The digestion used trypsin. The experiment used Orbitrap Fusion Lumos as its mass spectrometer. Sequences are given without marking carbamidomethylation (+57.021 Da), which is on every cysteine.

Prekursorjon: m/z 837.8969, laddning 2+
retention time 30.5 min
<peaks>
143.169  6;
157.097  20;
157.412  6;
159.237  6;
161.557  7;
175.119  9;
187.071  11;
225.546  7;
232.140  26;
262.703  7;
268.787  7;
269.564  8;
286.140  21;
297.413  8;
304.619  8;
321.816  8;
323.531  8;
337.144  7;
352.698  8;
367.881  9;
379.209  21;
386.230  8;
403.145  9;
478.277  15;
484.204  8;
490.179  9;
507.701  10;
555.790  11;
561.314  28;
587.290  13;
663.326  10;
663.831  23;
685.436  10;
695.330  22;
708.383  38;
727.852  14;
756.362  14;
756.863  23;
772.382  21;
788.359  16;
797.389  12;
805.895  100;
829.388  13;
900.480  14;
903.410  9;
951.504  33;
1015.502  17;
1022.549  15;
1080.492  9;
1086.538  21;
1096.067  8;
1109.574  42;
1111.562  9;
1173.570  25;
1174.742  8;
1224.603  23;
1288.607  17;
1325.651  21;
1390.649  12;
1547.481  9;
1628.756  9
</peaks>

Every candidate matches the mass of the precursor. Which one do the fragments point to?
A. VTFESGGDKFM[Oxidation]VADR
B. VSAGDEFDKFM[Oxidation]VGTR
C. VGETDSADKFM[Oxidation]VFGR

Select C (VGETDSADKFM[Oxidation]VFGR). Count the b and y ions that match: 2 for A, 2 for B and 16 for C.

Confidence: firm, 99%
Fragment matches: 175.119 (y1) | 232.140 (y2) | 379.209 (y3) | 478.277 (y4) | 772.382 (y6) | 900.480 (y7) | 1015.502 (y8) | 1086.538 (y9) | 1173.570 (y10) | 587.290 (y10^2) | 1288.607 (y11) | 695.330 (y12^2) | 788.359 (y14^2) | 157.097 (b2) | 286.140 (b3) | 903.410 (b9) | 561.314 (y5-64) | 708.383 (y6-64) | 951.504 (y8-64) | 1109.574 (y10-64) | 1224.603 (y11-64) | 1325.651 (y12-64) | 663.326 (y12-64^2) | 756.362 (y14-64^2) | 484.204 (b5-18) | 805.895 (prec-64^2) | 403.145 (int(GETD)) | 756.863 (y14-64^2 M+1)